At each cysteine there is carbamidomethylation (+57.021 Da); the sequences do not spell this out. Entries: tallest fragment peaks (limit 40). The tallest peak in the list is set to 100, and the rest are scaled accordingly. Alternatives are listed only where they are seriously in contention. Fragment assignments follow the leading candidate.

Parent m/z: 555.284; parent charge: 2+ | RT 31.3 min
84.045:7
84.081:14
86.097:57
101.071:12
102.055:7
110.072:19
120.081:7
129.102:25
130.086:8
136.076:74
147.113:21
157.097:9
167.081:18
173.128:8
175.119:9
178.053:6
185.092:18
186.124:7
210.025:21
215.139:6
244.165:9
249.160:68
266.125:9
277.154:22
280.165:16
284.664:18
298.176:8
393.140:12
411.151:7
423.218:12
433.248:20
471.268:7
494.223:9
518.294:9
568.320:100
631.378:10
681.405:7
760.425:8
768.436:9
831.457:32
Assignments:
y1	175.12
y4	471.27
y5	568.32
y5(2+)	284.66
y6	681.41
y7	768.44
y8(2+)	433.25
b4-H2O	411.15
a1	102.06
int PSL-H2O	280.17
int PSL	298.18
immonium E-H2O	84.05
immonium L/I	86.10
immonium Q	101.07
Suggested sequence: EDPSLPPAQR
Assignment confidence: 99%
Modified residues: none | Share of listed intensity explained: 38% | Bond coverage: 6 of 9 | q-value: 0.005 | Protein: Asparagine--tRNA ligase, cytoplasmic (PLOB_00018740, A0ABN8NH93) | Residues whose order the peaks leave open: E1-D2, P7-Q9

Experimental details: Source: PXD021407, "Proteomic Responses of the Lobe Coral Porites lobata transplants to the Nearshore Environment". Sample origin: Porites lobata. Sample conditions: material: coral fragment; extract: host S9 post-mitochondrial protein fraction, tryptic digest. Proteolysis: trypsin. The instrument in this experiment was Q Exactive; ions were fragmented by HCD.